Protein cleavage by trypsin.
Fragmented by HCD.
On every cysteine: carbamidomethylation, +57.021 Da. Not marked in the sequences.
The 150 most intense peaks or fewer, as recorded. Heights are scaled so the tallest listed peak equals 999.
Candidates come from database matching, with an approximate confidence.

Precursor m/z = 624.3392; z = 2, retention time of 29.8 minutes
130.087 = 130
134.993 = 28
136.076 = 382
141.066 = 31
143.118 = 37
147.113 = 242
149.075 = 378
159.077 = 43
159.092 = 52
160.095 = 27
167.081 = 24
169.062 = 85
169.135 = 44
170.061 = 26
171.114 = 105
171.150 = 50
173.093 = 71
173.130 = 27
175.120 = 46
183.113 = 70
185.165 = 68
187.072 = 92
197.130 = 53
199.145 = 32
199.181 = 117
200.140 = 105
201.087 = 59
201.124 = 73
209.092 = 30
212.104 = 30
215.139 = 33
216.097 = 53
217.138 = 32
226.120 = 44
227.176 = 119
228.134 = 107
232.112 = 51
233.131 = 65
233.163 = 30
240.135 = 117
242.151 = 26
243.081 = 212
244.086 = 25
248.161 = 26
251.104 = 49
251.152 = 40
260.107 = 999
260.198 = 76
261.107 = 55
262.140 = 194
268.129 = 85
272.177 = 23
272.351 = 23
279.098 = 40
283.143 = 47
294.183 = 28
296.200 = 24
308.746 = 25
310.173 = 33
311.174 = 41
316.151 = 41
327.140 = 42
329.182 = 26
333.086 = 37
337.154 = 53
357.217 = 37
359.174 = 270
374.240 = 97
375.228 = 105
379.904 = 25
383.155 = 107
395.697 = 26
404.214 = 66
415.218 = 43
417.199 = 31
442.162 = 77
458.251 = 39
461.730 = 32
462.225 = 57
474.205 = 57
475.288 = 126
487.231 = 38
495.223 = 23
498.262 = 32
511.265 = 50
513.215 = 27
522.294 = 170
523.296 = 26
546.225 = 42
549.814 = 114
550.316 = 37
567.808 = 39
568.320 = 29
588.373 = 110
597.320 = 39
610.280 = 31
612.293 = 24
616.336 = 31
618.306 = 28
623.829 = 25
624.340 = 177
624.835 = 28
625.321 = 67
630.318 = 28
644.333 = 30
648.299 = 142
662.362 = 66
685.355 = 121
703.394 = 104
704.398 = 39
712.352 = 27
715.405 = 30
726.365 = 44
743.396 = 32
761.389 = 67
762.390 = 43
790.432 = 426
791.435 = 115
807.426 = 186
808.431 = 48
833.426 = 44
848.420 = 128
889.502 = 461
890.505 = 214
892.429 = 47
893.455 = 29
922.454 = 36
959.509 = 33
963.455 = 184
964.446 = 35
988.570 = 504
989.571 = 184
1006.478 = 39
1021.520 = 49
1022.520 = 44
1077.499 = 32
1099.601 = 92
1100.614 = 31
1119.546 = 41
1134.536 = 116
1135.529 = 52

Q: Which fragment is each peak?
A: 147.113 y1; 260.198 y2; 374.240 y3; 475.288 y4; 588.373 y5; 703.394 y6; 790.432 y7; 889.502 y8; 988.570 y9; 260.107 b2; 359.174 b3; 130.087 y1-17; 357.217 y3-17; 1099.601 y10-17; 549.814 y10-18^2; 243.081 b2-17; 232.112 a2; 624.340 precursor^2; 171.150 VV-28 internal; 197.130 LT-18 internal; 199.145 VV internal; 200.140 QV-28 internal; 215.139 LT internal; 216.097 TN internal; 228.134 QV internal; 311.174 LTN-18 internal; 316.151 SDL internal; 329.182 LTN internal; 415.218 VSDL internal; 417.199 SDLT internal; 244.086 b2-17 iso1; 550.316 y10-18^2 iso1; 704.398 y6 iso1; 791.435 y7 iso1; 890.505 y8 iso1; 989.571 y9 iso1; 1100.614 y10-17 iso1

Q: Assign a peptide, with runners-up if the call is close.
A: MQVVSDLTNLK (high)

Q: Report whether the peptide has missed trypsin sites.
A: None.

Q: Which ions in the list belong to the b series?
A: b2 and b3.

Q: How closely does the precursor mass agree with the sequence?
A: The m/z calculates to 624.3368, so the error is +3.8 ppm.